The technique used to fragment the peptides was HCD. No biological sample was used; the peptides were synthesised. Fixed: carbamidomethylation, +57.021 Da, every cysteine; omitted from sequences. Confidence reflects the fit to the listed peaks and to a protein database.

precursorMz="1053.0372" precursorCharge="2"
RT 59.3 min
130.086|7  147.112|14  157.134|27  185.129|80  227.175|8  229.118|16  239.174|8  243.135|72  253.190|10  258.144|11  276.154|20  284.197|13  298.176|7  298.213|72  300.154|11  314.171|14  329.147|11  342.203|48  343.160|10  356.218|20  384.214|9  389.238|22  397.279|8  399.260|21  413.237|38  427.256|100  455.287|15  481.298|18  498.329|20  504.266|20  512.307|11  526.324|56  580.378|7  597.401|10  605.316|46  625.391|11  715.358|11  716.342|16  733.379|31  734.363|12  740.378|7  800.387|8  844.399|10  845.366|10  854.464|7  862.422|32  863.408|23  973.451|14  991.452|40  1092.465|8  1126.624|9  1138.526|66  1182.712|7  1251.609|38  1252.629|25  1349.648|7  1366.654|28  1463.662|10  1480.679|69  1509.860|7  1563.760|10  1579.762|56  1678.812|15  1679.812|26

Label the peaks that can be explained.
427.26 -> b4, 185.13 -> b2, 243.14 -> int LE, 298.21 -> b3, 1480.68 -> y12, 1138.53 -> y9, 526.32 -> b5, 1579.76 -> y13, 342.20 -> int LEV, 605.32 -> y5, 991.45 -> y8, 1251.61 -> y10, 862.42 -> y7, 733.38 -> y6, 1366.65 -> y11, 157.13 -> a2, 1679.81 -> y14 iso1, 389.24 -> y3, 399.26 -> a4, 498.33 -> a5, 504.27 -> y4, 356.22 -> int LLE, 276.15 -> y2, 229.12 -> int EV, 716.34 -> y6-NH3, 455.29 -> int LLEV, 1678.81 -> y14, 147.11 -> y1, 973.45 -> y8-H2O, 329.15 -> int VND, 625.39 -> b6, 258.14 -> y2-H2O, 715.36 -> y6-H2O, 1463.66 -> y12-NH3, 597.40 -> a6, 844.40 -> y7-H2O, 343.16 -> int NDL, 227.18 -> int LL, 130.09 -> y1-NH3, 854.46 -> b8

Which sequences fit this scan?
ALLEVVNDLFEEQTDLEK [very high, 99%]